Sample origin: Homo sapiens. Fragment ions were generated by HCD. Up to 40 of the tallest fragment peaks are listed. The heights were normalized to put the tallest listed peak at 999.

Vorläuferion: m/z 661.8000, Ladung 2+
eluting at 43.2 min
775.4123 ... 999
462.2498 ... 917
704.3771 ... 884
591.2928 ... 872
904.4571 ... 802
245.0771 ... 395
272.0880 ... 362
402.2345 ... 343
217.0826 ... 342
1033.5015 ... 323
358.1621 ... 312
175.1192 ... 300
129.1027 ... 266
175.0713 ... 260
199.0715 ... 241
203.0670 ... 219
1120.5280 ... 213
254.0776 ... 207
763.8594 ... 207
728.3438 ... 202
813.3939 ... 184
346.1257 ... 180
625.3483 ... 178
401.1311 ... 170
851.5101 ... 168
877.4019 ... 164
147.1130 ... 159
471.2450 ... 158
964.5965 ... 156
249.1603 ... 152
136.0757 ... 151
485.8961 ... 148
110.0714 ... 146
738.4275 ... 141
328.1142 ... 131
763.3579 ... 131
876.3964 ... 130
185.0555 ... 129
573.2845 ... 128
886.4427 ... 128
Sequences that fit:
- DSSEEALEGMVR - 99%
PTMs: none | Mass error: +2.6 ppm | Bonds covered: 8 of 11 | Protein match: Connector enhancer of kinase suppressor of ras 1 (CNKSR1, Q969H4) | Neutral mass: 1321.585 Da | Residues the ladder does not order: D1-S2, G9-V11
Fragment ions: {"y1": 175.12, "y4": 462.25, "y5": 591.29, "y6": 704.38, "y7": 775.41, "y8": 904.46, "y9": 1033.50, "y10": 1120.53, "b2": 203.07, "y5-H2O": 573.28, "y8-H2O": 886.44, "b2-H2O": 185.06, "b3-H2O": 272.09, "b4-H2O": 401.13, "a2": 175.07, "int(SE-H2O)": 199.07, "int(SE)": 217.08, "int(SEE-H2O)": 328.11, "int(SEE)": 346.13}